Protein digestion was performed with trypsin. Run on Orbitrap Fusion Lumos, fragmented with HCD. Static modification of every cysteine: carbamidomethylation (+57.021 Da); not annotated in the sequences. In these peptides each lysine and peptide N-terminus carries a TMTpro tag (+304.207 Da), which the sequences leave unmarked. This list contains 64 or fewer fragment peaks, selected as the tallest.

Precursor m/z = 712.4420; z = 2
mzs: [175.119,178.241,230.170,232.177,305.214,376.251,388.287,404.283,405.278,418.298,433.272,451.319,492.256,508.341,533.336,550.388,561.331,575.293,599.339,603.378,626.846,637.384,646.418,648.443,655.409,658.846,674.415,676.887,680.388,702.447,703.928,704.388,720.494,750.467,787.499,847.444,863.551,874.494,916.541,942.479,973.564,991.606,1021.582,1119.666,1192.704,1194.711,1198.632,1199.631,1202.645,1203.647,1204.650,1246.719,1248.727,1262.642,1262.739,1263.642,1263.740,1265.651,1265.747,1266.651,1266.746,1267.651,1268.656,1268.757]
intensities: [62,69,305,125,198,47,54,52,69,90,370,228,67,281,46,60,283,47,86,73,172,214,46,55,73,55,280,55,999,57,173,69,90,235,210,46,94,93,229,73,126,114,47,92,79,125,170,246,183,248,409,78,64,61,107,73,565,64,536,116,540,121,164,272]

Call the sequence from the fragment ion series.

For precursor m/z 712.4420 and charge 2+: neutral mass 1422.869 Da.

Here is the y series, read from the C-terminus and starting from water plus a proton (19.018):
y1 451.319: +432.301 = K(+304.21)
y2 508.341: +57.022 = G
y3 637.384: +129.043 = E
y4 750.467: +113.083 = L/I
y5 863.551: +113.084 = L/I
y6 991.606: +128.055 = Q
From the final y ion to the full peptide (MH+): 432.27 = Q with the terminal +304.21

b fragments, read from the N-terminus, starting with one proton (1.007):
b1 433.272: +432.265 = Q with the terminal +304.21
b2 561.331: +128.059 = Q
b3 674.415: +113.084 = L/I
b4 787.499: +113.084 = L/I
b5 916.541: +129.042 = E
b6 973.564: +57.023 = G
Last b -> MH+ - H2O (whole peptide): 432.30 = K(+304.21)

The matched peptide is QQIIEGK, calculated mass 1422.869 Da. Caveat: nothing in these steps tells L from I.

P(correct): 0.99
Peaks accounted for: y1 at 451.319, y2 at 508.341, y3 at 637.384, y4 at 750.467, y5 at 863.551, y6 at 991.606, b1 at 433.272, b2 at 561.331, b3 at 674.415, b4 at 787.499, b5 at 916.541, b6 at 973.564, a1 at 405.278, a2 at 533.336, a3 at 646.418, p-NH3^2+ at 703.928, cleaved tag at 305.214